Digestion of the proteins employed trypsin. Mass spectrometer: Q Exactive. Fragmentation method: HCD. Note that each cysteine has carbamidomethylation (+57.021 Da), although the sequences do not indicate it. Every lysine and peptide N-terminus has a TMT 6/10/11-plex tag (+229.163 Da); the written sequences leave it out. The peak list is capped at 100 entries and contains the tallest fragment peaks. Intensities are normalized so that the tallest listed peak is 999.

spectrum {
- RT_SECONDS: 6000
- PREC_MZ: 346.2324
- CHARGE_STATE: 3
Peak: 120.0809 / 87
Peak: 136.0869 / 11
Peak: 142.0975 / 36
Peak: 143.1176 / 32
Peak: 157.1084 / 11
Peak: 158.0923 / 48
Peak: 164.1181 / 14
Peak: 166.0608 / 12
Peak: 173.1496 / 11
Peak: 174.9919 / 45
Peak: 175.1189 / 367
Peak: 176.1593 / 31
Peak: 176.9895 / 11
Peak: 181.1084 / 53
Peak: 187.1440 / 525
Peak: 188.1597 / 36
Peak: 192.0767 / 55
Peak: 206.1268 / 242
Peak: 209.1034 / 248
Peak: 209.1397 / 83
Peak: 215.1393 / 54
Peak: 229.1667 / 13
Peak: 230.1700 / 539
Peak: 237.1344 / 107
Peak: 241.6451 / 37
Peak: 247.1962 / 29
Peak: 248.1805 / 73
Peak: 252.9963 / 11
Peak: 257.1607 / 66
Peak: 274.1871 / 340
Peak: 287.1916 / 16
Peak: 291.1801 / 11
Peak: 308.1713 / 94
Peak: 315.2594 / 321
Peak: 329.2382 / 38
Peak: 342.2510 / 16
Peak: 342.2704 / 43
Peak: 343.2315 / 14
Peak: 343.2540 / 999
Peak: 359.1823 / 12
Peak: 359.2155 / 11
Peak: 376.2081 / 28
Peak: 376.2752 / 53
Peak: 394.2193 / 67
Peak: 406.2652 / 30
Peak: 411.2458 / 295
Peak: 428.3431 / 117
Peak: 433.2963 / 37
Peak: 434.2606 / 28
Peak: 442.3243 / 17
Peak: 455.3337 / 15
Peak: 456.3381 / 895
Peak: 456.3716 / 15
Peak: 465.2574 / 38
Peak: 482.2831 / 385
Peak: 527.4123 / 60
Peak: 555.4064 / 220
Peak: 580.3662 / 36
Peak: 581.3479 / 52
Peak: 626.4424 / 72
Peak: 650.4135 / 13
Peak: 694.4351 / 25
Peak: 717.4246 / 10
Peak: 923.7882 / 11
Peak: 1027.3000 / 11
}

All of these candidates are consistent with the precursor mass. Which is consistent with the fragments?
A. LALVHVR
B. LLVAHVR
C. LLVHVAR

Answer: B (LLVAHVR).

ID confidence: 99%
Marked peaks: 157.1084 (y1-18), 158.0923 (y1-17), 175.1189 (y1), 181.1084 (int AH-28), 206.1268 (y3^2), 209.1034 (int AH), 209.1397 (int HV-28), 230.1700 (whole tag), 237.1344 (int HV), 241.6451 (y4^2), 257.1607 (y2-17), 274.1871 (y2), 291.1801 (y5^2), 308.1713 (int VAH), 315.2594 (a1), 343.2540 (b1), 394.2193 (y3-17), 411.2458 (y3), 428.3431 (a2), 456.3381 (b2), 465.2574 (y4-17), 482.2831 (y4), 527.4123 (a3), 555.4064 (b3), 581.3479 (y5), 626.4424 (b4), 694.4351 (y6)